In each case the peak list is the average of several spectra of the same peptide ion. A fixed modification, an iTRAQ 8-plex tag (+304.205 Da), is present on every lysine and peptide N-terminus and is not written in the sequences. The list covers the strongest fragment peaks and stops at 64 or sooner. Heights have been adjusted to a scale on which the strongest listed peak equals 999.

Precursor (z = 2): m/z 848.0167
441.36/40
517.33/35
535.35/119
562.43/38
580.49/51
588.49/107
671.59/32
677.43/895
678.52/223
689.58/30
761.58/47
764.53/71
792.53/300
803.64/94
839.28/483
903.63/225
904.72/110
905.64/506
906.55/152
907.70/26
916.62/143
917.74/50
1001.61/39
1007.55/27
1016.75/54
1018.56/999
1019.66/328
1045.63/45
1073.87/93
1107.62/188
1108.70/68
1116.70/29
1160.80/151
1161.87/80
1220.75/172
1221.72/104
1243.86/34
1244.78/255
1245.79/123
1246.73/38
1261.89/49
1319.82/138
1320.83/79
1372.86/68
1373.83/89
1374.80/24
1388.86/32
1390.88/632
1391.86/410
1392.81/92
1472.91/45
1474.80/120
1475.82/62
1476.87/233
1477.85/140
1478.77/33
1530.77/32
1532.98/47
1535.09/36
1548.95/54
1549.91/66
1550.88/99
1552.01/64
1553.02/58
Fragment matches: y2 +EK (580.49) | y7 (1107.62) | y8 +L (1220.75) | y9 +V (1319.82) | b3 +AVL (588.49) | b4 +T (689.58) | b5 +N (803.64) | b6 +I (916.62) | b9 +QAE (1244.78) | y2-18 (562.43) | y4-18 (761.58) | b4-18 (671.59) | a7 (1016.75) | prec-18^2 (839.28) | b6 13C (917.74) | y7 13C (1108.70) | y8 13C (1221.72) | b9 13C (1245.79) | y9 13C (1320.83)
Sequences that fit: {"AVLTNIQAEK": "90%", "TESGILLPEK": "5%"}
Calculated monoisotopic mass: 1694.0188 Da; Share of listed intensity explained: 24%; Protein's organism: Arabidopsis thaliana

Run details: The biological source of the sample is Arabidopsis thaliana. Fragmentation was carried out by CID. Fragment masses are of low resolution, good to about 0.5 m/z.